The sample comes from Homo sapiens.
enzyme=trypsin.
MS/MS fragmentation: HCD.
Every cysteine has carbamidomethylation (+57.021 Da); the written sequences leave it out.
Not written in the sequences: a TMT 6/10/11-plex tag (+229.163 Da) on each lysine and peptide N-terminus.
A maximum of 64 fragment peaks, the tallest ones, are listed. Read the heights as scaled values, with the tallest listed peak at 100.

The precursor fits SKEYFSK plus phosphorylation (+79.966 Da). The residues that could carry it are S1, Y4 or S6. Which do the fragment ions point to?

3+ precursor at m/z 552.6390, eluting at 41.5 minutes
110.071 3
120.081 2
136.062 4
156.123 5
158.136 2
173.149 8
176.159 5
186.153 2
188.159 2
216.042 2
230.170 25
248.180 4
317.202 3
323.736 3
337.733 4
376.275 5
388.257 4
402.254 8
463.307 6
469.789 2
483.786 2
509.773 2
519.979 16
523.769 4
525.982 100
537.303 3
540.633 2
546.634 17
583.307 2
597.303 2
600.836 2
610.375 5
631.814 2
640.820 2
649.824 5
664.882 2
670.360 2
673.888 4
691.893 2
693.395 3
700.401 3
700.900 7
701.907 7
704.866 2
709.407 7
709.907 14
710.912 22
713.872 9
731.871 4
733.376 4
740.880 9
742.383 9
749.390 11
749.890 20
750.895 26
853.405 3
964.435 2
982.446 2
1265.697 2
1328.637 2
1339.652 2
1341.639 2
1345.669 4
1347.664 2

The modified residue is Y4: SKEY(+79.97)FSK. When tested against y2 at 463.307, b4++ at 523.769 and y3 at 610.375, the placement at Y4 holds and the placement at S6 does not. Supporting ion data: b1 at 317.202, b2++ at 337.733 and b3++ at 402.254. Fit: Y4, not S1.

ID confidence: 99%
Identified fragments: 120.081 [imm. F], 216.042 [imm. Y(ph)], 230.170 [whole tag], 317.202 [b1], 337.733 [b2++], 376.275 [y1], 402.254 [b3++], 463.307 [y2], 519.979 [precursor-H3PO4+++], 523.769 [b4++], 546.634 [precursor-H2O+++], 597.303 [b5++], 610.375 [y3], 631.814 [b6-H2O++], 640.820 [b6++], 670.360 [y6++], 853.405 [y4], 964.435 [y5-H2O], 982.446 [y5]